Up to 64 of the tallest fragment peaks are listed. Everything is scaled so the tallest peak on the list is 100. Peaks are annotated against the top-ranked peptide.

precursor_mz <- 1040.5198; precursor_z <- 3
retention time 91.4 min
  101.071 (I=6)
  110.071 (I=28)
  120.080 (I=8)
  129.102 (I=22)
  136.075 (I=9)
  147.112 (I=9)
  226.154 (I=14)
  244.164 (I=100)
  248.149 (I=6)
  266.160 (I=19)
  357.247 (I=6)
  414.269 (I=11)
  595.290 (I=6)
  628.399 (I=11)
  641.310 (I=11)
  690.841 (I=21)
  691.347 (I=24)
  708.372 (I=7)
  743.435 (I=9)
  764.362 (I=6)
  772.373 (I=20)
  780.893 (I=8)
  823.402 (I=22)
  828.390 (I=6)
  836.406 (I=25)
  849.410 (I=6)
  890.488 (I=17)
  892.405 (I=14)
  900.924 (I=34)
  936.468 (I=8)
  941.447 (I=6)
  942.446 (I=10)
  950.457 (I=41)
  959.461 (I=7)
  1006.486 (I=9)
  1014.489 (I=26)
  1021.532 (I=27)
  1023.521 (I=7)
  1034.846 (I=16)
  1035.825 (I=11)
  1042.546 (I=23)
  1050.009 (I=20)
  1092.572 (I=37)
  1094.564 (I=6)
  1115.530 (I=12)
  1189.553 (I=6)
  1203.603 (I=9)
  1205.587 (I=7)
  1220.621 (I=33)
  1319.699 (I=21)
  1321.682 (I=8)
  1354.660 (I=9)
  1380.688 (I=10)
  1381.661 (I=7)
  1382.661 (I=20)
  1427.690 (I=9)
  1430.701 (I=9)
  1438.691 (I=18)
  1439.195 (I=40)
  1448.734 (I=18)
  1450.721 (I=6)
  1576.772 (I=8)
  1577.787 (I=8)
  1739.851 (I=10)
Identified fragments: 147.112: y1, 244.164: y2, 357.247: y3, 414.269: y4, 628.399: y6, 743.435: y7, 890.488: y8, 1021.532: y9, 1092.572: y10, 1220.621: y11, 1319.699: y12, 1448.734: y13, 1576.772: y14, 1739.851: y15, 1427.690: y25^2, 266.160: b2, 595.290: b5, 708.372: b6, 823.402: b7, 641.310: b11^2, 1380.688: b12, 690.841: b12^2, 772.373: b13^2, 836.406: b14^2, 900.924: b15^2, 950.457: b16^2, 1014.489: b17^2, 1050.009: b18^2, 1115.530: b19^2, 1438.691: b25^2, 129.102: y1-H2O, 226.154: y2-H2O, 1203.603: y11-NH3, 248.149: b2-H2O, 691.347: b6-NH3, 892.405: b15-NH3^2, 941.447: b16-H2O^2, 1034.846: precursor-NH3^3, 101.071: imm Q, 110.071: imm H, 120.080: imm F, 136.075: imm Y, 1439.195: b25^2 13C, 1577.787: y14 13C
Suggested sequence: HKNSQLDKNSEVYQEVQAMFDTLGIPK
P(correct): 0.99
Molecular formula: C136H215N37O45S; Calculated mass: 3118.5393 Da; Precursor error: -0.6 ppm; Bonds covered: 19 of 26; Protein: Protein FAM98B (FAM98B, Q52LJ0); Protein's organism: Homo sapiens; Measured neutral mass: 3118.538 Da; Residues the ladder does not order: H1-K2, N3-Q5, K8-E11, T22-L23

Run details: The sample comes from Homo sapiens. The sample: extract: whole proteome; method: triplex SILAC (light/medium/heavy), basic reversed-phase fractionation, Q Exactive; silac mix: light lenalidomide 1 uM, medium lenalidomide 10 uM, heavy DMSO; fraction: 23. Proteins were cut into peptides with trypsin. Fragmentation method: HCD.